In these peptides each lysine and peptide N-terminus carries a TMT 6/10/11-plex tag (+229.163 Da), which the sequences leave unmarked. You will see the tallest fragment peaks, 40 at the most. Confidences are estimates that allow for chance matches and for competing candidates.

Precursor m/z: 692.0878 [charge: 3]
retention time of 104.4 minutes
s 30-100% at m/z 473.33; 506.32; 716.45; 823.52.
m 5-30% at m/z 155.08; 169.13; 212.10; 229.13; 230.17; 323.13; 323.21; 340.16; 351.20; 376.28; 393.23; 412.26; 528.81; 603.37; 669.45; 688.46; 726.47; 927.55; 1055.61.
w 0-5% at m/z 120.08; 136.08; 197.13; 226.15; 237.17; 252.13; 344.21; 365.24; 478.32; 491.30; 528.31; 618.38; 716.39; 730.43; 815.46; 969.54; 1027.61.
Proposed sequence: YLPLPNQPVPGPVPK
Confidence: confident, 99%
Elemental formula: C94[13C]8H162N20[15N]2O23
Monoisotopic mass: 2073.2392 Da
Mass error: +1.1 ppm
Backbone bonds with an ion: 11 of 14
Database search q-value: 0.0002
Protein's organism: Drosophila melanogaster
Precursor neutral mass: 2073.242 Da
Assigned peaks: 376.28 = y1; 473.33 = y2; 237.17 = y2^2+; 669.45 = y4; 726.47 = y5; 823.52 = y6; 412.26 = y6^2+; 491.30 = y12^3+; 393.23 = b1; 506.32 = b2; 603.37 = b3; 716.45 = b4; 927.55 = b6; 1055.61 = b7; 365.24 = a1; 478.32 = a2; 688.46 = a4; 1027.61 = a7; 155.08 = int PG; 169.13 = int PV-28; 197.13 = int PV; 212.10 = int PN; 252.13 = int PGP; 340.16 = int PNQ; 351.20 = int PVPG; 136.08 = immonium Y; 230.17 = tag ion

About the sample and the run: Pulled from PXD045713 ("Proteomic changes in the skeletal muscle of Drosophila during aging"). The sample was sourced from Drosophila melanogaster. Experimental condition: run type: fraction series; strain: w1118; material: thorax (skeletal muscle), male; mixed conditions: age 1 week and 8 weeks; fraction: 9. Digestion of the proteins employed trypsin. Run on Orbitrap Fusion, fragmented with HCD.